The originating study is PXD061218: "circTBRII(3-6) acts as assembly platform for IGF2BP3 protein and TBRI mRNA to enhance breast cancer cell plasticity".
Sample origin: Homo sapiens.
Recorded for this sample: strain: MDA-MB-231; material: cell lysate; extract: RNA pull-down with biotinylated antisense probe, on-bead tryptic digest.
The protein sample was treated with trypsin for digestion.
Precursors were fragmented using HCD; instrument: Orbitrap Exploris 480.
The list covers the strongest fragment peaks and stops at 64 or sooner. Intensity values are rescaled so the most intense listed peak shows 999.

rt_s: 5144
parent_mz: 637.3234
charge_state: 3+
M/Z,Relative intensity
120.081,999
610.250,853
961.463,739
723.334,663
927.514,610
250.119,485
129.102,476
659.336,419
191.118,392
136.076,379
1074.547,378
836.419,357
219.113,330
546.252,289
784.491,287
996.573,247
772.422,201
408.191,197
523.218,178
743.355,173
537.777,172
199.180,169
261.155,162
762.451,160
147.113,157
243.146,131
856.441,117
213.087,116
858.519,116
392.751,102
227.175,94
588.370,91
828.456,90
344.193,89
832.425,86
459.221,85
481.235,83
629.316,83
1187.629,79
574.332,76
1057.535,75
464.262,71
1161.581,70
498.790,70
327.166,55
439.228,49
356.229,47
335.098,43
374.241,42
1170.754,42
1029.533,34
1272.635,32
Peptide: FAINKEEEILLSDM[+15.9949]NK
How sure: high
Modified residues: oxidation on M14
Theoretical neutral mass: 1908.9503 Da
Matched intensity: 69%
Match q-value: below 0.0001
Source protein: Bifunctional 3'-5' exonuclease/ATP-dependent helicase WRN (WRN, Q14191)
Protein's organism: Homo sapiens
Observed mass: 1908.948 Da
Order not fixed by the main ion series: F1-A2, I3-K5
Fragment annotation: [(120.081, "immonium F"), (610.250, "y5"), (961.463, "b8"), (723.334, "y6"), (129.102, "y1-18"), (659.336, "y6-64"), (191.118, "a2"), (1074.547, "b9"), (836.419, "y7"), (219.113, "b2"), (546.252, "y5-64"), (772.422, "y7-64"), (408.191, "y3"), (523.218, "y4"), (537.777, "b9^2+"), (199.180, "int. IL-28"), (261.155, "y2"), (147.113, "y1"), (243.146, "y2-18"), (227.175, "int. IL"), (344.193, "y3-64"), (832.425, "b7"), (459.221, "y4-64"), (481.235, "b8^2+"), (1187.629, "b10"), (574.332, "b5"), (356.229, "int. INK"), (1272.635, "y11-64")]